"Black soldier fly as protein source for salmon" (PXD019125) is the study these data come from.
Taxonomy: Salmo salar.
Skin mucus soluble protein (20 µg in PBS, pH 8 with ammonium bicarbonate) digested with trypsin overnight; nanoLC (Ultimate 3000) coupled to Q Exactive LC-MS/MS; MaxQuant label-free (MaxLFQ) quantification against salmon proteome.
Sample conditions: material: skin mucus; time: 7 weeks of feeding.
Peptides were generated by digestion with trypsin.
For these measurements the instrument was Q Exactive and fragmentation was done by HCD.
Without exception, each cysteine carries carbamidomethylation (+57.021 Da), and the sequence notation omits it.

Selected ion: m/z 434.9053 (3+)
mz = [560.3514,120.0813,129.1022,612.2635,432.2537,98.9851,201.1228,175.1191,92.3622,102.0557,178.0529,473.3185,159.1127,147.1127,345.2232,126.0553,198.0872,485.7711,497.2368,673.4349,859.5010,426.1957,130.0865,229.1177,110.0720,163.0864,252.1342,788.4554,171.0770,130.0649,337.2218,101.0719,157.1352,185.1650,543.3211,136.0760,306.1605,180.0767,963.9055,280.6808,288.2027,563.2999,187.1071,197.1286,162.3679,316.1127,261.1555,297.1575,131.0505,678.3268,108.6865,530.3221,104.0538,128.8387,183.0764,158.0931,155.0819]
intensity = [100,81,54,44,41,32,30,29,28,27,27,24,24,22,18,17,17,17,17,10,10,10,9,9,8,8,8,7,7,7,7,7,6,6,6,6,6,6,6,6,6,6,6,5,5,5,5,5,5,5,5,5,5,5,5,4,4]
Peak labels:
y1 +K: 147.1127
y4 +GLR: 473.3185
y5 +S: 560.3514
y5++: 280.6808
y6 +I: 673.4349
y6++: 337.2218
y7 +D: 788.4554
y8 +A: 859.5010
y1-H2O: 129.1022
y1-NH3: 130.0865
y5-NH3: 543.3211
y9-H2O++: 485.7711
b2-H2O: 198.0872
b3-H2O: 297.1575
b4-H2O: 426.1957
b5-H2O: 497.2368
b6-H2O: 612.2635
a1: 101.0719
int(EAD): 316.1127
imm E: 102.0557
ID: QSVEADISGLRK
Estimated confidence: 99%
Close rivals: nothing close
Monoisotopic mass: 1301.6939 Da; Precursor error: +0.1 ppm; Explained intensity: 46%; Bond coverage: 6 of 11; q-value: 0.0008; Organism: Salmo salar; Neutral mass: 1301.694 Da; Order taken from the database: Q1-E4, G9-R11